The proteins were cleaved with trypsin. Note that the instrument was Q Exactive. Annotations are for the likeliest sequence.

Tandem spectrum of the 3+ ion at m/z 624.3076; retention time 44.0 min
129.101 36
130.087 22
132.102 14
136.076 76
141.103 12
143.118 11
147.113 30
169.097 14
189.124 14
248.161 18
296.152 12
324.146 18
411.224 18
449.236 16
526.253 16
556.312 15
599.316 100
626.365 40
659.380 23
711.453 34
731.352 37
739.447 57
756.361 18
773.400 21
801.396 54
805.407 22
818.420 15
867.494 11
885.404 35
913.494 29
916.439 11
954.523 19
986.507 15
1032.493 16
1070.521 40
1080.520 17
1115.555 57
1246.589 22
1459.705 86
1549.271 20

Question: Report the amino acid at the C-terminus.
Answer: K, that is, lysine.

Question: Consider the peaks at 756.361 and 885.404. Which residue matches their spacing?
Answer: It works out to 129.043, which fits glutamate (E) (residue mass 129.043).

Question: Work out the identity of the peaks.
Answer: 130.087 (y1-NH3) | 136.076 (imm Y) | 147.113 (y1) | 248.161 (y2) | 411.224 (y3) | 526.253 (y4) | 599.316 (b5) | 756.361 (y6) | 773.400 (a7) | 801.396 (b7) | 885.404 (y7) | 986.507 (b8) | 1070.521 (y8) | 1115.555 (b9) | 1246.589 (b10)

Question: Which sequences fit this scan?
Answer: IRDVDMAK[+57.0215]EMVDYTK (90%)

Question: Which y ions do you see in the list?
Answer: y1, y2, y3, y4, y6, y7 and y8.